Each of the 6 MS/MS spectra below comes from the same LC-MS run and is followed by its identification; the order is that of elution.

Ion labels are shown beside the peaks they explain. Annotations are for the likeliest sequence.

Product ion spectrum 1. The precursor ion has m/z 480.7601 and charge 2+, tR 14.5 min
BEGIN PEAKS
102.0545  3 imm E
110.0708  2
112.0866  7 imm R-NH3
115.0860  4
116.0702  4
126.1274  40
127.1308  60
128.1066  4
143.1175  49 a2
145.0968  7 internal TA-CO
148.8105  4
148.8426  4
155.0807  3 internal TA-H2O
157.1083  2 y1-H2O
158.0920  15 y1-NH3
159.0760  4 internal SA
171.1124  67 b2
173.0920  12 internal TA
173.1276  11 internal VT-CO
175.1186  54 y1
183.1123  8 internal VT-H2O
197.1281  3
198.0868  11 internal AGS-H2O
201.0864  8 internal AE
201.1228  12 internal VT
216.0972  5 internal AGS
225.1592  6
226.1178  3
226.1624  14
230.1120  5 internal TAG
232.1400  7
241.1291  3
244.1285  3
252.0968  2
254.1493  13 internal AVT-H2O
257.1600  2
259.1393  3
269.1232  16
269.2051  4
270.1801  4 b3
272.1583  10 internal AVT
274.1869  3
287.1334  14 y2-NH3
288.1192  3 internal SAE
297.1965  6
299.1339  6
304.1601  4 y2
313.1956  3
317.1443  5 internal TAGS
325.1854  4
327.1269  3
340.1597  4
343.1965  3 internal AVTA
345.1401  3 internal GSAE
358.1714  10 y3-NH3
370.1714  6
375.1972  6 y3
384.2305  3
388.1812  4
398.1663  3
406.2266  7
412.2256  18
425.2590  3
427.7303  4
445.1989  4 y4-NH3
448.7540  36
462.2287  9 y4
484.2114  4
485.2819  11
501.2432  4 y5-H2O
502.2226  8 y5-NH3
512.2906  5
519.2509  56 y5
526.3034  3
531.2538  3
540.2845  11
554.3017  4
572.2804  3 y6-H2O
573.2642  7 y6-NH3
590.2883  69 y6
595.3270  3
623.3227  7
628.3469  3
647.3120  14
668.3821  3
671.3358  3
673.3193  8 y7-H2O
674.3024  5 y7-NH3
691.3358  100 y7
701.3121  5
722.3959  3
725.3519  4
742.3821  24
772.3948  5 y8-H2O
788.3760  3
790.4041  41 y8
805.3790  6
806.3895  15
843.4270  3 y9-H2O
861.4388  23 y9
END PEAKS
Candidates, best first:
* VAVTAGSAER (high)
Formula: C39H69N13O15 | Source protein: NAD(P)H-quinone oxidoreductase (KCV87_19750, A0AA45L1M7)

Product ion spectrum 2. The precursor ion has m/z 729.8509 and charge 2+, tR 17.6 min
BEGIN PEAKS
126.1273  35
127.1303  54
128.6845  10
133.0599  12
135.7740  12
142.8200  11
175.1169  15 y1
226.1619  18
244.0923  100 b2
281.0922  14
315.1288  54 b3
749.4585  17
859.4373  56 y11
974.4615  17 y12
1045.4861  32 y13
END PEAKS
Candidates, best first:
* DQAVADGGTGAGGAGVR (fairly high)
Formula: C57H95N21O24 | Source protein: Enoyl-CoA hydratase/isomerase family protein (KCV87_27585, A0AA45R2V2)

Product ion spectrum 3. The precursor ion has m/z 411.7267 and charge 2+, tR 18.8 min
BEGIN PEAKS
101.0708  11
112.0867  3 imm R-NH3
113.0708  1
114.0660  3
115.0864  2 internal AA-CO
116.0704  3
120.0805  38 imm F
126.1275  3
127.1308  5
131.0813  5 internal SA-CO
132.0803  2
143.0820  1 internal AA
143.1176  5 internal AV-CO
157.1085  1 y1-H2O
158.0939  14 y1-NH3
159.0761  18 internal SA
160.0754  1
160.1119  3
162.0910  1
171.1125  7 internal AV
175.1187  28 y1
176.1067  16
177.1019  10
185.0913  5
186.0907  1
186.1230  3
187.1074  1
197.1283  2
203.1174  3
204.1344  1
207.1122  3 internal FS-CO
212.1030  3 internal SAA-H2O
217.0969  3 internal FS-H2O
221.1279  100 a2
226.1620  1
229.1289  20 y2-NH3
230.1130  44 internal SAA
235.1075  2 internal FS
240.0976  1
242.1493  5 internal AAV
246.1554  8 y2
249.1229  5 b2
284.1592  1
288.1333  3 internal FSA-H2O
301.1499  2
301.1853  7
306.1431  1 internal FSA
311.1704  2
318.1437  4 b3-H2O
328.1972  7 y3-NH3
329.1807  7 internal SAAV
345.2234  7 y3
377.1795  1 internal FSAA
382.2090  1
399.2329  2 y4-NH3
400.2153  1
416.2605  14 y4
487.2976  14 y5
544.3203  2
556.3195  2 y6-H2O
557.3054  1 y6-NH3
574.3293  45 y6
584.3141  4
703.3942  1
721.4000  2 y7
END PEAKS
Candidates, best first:
* TFSAAVAR (high)
Formula: C36H59N11O11 | Source protein: Pyruvate carboxylase (KCV87_26065, A0AA45R2K7)

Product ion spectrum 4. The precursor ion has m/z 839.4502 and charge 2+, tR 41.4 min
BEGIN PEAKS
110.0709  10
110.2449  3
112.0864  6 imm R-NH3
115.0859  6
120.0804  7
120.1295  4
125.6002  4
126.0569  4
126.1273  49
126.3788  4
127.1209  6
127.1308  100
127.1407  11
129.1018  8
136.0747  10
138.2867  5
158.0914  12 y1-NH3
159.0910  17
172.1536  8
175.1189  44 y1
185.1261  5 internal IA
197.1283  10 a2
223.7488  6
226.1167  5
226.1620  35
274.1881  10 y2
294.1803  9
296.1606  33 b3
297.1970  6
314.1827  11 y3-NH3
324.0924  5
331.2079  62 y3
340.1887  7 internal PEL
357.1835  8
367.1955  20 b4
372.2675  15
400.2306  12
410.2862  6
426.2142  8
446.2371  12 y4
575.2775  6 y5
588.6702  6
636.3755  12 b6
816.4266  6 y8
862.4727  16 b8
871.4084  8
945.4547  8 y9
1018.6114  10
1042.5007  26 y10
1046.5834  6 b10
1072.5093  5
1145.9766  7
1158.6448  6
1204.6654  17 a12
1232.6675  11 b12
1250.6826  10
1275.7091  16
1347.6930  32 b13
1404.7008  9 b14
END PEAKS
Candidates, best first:
* (pyro)-QIAALRPELAGEDGVR (high)
Formula: C72H120N22O24 | Source protein: Carbamoyl phosphate synthase large chain (carB, A0AA45L512)

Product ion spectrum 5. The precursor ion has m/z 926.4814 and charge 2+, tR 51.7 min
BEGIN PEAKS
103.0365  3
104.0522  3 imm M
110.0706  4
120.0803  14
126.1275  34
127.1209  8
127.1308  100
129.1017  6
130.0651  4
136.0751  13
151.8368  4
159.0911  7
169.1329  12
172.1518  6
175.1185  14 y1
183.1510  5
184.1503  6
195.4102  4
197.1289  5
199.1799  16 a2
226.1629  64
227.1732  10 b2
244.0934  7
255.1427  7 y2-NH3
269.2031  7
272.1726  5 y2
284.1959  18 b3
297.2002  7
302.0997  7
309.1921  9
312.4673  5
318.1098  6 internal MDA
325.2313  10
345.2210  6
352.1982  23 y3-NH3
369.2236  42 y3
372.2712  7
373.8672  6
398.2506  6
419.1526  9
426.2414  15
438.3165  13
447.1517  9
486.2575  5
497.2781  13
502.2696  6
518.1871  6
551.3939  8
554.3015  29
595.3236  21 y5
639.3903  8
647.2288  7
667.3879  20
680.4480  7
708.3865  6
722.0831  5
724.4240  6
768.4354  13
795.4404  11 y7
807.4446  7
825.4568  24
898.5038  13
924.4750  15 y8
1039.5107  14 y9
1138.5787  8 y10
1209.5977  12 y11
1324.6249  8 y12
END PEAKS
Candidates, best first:
* LIGLMDAVDESIPEPPR (high)
Formula: C81H134N20O27S | Source protein: Elongation factor Tu (tuf, A0AA45L3K9)

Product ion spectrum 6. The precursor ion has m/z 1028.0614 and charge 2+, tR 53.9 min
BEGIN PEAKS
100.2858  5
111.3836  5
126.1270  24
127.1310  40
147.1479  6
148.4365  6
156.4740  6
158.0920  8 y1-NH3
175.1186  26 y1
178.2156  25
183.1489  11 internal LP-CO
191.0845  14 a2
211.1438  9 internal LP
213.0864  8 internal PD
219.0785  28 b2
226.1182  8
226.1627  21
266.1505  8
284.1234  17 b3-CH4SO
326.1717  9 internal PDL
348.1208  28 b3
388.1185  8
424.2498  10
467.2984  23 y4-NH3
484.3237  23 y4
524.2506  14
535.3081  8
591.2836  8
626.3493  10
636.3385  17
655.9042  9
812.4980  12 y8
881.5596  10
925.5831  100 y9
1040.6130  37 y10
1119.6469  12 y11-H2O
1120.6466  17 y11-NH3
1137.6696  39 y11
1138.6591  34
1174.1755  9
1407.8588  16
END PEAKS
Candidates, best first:
* M(ox)AETSLGLVPDLGGTLPLVR (fairly high)
Formula: C90H155N23O29S | Source protein: Enoyl-CoA hydratase/isomerase family protein (KCV87_29810, A0AA45L659)

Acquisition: The biological source of the sample is Actinosynnema pretiosum. Experimental condition: strain: ATCC 31280; material: mycelium cell lysate; genotype: wild type; extract: photoaffinity probe pull-down, streptavidin enrichment; tmt mix: dead-YNE control probe (126) and QG-YNE AP-3 probe (127). The proteins were cleaved with trypsin. These are HCD spectra acquired on Orbitrap Fusion Lumos.